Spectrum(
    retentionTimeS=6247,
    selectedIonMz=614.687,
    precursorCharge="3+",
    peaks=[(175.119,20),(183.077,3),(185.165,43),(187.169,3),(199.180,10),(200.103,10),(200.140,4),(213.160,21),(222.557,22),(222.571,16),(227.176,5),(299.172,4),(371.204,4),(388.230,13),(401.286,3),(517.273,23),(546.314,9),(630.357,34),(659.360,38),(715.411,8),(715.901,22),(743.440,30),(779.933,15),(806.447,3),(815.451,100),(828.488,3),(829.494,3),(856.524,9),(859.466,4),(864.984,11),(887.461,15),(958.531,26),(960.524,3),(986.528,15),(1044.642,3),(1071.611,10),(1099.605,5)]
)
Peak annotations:
y(1) +R	175.119
y(3) +NV	388.230
y(4) +E	517.273
y(5) +L	630.357
y(6) +L	743.440
y(7) +L	856.524
y(12)(2+)	659.360
y(13)(2+) +L	715.901
y(14)(2+) +Q	779.933
y(15)(2+) +A	815.451
y(16)(2+) +V	864.984
b(2) +LV	213.160
b(9)	887.461
b(10) +V	986.528
b(11) +L	1099.605
y(3)-NH3	371.204
y(15)-H2O(2+)	806.447
a(2)	185.165
a(9)	859.466
a(10)	958.531
a(11)	1071.611
internal-LL-CO	199.180
internal-AQ	200.103
internal-LL	227.176
internal-VAQ	299.172
Possible sequences: {"LVAQLPEGGVLLLENVR plus a sodium ion in place of a proton (+21.982 Da), site not determined": 0.90}
Precursor neutral mass: 1841.039 Da

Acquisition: Biological source: Cajanus cajan. Sample details: material: leaf. Proteolysis: trypsin. Tandem mass spectra were obtained on Q Exactive HF.